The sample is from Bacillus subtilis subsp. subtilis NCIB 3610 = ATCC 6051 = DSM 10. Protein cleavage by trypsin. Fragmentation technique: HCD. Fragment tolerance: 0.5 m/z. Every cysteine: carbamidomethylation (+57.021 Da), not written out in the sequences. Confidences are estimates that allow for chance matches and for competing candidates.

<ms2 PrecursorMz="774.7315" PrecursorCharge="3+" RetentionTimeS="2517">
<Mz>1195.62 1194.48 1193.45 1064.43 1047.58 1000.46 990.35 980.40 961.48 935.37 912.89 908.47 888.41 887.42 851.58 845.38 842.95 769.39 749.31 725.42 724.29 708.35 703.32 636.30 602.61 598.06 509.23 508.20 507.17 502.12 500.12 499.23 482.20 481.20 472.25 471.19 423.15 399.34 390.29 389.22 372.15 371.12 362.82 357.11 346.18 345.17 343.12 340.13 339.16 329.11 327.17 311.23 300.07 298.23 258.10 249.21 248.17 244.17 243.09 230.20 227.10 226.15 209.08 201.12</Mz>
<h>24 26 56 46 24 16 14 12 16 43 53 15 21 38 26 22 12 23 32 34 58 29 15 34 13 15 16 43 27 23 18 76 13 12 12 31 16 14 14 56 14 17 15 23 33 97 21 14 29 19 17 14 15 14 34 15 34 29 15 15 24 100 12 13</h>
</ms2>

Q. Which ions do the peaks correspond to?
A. 248.17 is y2 | 345.17 is y3 | 508.20 is y4 | 708.35 is y6 | 845.38 is y7 | 423.15 is y7++ | 1047.58 is y9 | 598.06 is y10++ | 912.89 is y15++ | 329.11 is b3 | 499.23 is b5 | 724.29 is b7 | 362.82 is b7++ | 887.42 is b8 | 1000.46 is b9 | 851.58 is b15++ | 327.17 is y3-H2O | 481.20 is b5-H2O | 482.20 is b5-NH3 | 980.40 is b17-H2O++ | 311.23 is y5++ or b3-H2O | 500.12 is b5 13C | 509.23 is y4 13C | 725.42 is b7 13C | 888.41 is b8 13C

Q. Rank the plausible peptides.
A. KAEGLPQYIQFSDHSIYPTK
How sure: 99%
Next best: none in contention

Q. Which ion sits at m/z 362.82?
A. m/z 362.82, ion b7++, the first 7 residues (KAEGLPQ), charge 2+.

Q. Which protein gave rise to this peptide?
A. Probable metal-binding protein YrpE (yrpE, O05410), residues 190 to 209.

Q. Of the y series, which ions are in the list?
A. y2, y3, y4, y6, y7, y9, y10 and y15.